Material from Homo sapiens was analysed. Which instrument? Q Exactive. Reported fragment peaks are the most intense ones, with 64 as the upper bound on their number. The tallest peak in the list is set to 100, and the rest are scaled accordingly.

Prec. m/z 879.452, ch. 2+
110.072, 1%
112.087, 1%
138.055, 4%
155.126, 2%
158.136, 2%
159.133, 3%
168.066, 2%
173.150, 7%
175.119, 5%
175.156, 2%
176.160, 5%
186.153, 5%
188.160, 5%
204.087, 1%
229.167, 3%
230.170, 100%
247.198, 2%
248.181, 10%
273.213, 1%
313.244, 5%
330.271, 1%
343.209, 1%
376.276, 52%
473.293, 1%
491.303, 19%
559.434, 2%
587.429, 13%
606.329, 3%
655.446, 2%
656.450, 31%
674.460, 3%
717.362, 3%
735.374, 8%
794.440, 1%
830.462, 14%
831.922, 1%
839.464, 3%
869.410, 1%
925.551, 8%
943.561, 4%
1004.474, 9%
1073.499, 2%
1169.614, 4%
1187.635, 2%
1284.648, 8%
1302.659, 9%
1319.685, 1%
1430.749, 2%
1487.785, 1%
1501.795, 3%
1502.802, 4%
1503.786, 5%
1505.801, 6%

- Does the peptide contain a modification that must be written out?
  Yes, specifically a TMT 6/10/11-plex tag on the N-terminus, a TMT 6/10/11-plex tag on K1, phosphorylation on S2 and a TMT 6/10/11-plex tag on K9.

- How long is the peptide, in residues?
  It contains 9 residues.

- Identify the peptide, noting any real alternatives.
  [TMT6plex]-K[TMT6plex]S[Phospho]PGDEDDK[TMT6plex] - 99%

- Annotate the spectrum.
  376.276 -> y1, 491.303 -> y2, 606.329 -> y3, 735.374 -> y4, 1004.474 -> y7, 587.429 -> b1, 473.293 -> y2-H2O, 717.362 -> y4-H2O, 1073.499 -> y8-H3PO4, 656.450 -> b2-H3PO4, 925.551 -> b5-H3PO4, 1169.614 -> b7-H3PO4, 1284.648 -> b8-H3PO4, 559.434 -> a1, 830.462 -> precursor-H3PO4++, 230.170 -> whole tag

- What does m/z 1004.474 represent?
  m/z: 1004.474 | Ion: y7 | Description: the last 7 residues (PGDEDDK), charge 1+

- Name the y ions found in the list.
  y1, y2, y3, y4 and y7.

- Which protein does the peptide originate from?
  Hepatoma-derived growth factor-related protein 3 (HDGFL3, Q9Y3E1), residues 161 to 169.